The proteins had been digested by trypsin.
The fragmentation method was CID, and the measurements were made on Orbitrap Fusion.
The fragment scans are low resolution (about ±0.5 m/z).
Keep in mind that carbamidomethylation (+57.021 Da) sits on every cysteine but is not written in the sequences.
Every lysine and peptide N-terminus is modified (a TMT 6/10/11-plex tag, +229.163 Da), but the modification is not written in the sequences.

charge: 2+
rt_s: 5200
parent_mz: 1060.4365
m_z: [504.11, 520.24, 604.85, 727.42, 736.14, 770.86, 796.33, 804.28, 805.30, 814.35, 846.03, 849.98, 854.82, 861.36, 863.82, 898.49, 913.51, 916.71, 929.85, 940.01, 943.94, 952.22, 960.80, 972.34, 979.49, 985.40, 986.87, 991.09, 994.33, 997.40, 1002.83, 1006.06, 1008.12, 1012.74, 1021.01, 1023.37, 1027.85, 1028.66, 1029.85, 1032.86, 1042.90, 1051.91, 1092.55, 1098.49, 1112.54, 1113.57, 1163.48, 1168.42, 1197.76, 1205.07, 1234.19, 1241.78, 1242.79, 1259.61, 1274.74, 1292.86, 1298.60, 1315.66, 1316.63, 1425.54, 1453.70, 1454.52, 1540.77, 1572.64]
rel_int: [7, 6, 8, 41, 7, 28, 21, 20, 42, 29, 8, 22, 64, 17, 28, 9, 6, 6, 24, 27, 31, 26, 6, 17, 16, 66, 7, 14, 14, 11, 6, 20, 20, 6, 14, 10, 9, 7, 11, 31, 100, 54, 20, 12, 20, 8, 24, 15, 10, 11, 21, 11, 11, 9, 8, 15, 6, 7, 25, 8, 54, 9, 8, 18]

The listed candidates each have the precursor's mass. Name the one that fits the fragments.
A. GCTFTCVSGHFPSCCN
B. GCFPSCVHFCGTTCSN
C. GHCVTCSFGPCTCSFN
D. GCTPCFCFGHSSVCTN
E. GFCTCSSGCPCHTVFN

Which one? D, GCTPCFCFGHSSVCTN.

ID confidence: 0.99
What each peak is: y7 at 804.28; y8 at 861.36; y10 at 1168.42; y11 at 1315.66; y13 at 1572.64; b5 at 805.30; b6 at 952.22; b7 at 1112.54; b8 at 1259.61; b9 at 1316.63; b10 at 1453.70; b10++ at 727.42; b11 at 1540.77; b11++ at 770.86; b12++ at 814.35; b14++ at 943.94; a3 at 520.24; b7 isotope at 1113.57; b10 isotope at 1454.52